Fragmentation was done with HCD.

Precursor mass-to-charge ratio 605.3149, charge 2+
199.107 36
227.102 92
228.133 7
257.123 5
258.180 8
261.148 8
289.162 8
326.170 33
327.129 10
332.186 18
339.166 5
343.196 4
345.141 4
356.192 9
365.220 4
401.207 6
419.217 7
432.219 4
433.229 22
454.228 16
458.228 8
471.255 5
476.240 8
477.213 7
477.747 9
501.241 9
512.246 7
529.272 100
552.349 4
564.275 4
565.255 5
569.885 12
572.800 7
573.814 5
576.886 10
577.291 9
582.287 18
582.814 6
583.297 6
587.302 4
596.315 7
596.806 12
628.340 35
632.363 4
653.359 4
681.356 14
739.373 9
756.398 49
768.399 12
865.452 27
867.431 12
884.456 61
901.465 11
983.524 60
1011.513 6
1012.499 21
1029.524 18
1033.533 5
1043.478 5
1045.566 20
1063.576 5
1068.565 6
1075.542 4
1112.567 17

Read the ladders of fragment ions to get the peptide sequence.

Neutral mass 1208.615 Da (precursor m/z 605.3149, 2+).

y ladder as read from the C-terminus, with water plus a proton (19.018) as the base:
y? 432.219: +413.201 = a gap, left open
y? 529.272: +97.053 = P
y? 628.340: +99.068 = V
y? 756.398: +128.058 = Q
y? 884.456: +128.058 = Q
y? 983.524: +99.068 = V
y? 1112.567: +129.043 = E
Beyond the last y ion, up to the whole peptide (MH+): 97.06 = P

We read the b series from the N-terminus, starting from a proton (1.007):
b2 227.102: +226.095 = a gap that may be E + P (this step gives no order)
b3 326.170: +99.068 = V
b4 454.228: +128.058 = Q
b5 582.287: +128.059 = Q
b6 681.356: +99.069 = V

Combined: PEVQQVP[413.201]. These steps give only the mass of each gap.

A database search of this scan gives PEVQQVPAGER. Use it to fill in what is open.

AGER accounts for the 413.201 gap (calc. 413.202).
Its calculated mass is 1208.615 Da, and the precursor gives 1208.615.

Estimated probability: 99%
Peak annotations: y4 at 432.219; y5 at 529.272; y6 at 628.340; y7 at 756.398; y8 at 884.456; y9 at 983.524; y10 at 1112.567; b2 at 227.102; b3 at 326.170; b4 at 454.228; b5 at 582.287; b6 at 681.356; y5-17 at 512.246; y7-17 at 739.373; y8-17 at 867.431; b5-18 at 564.275; b5-17 at 565.255; a2 at 199.107; a6 at 653.359; prec-17(2+) at 596.806; int VQ at 228.133; int QQ at 257.123; int VQQ at 356.192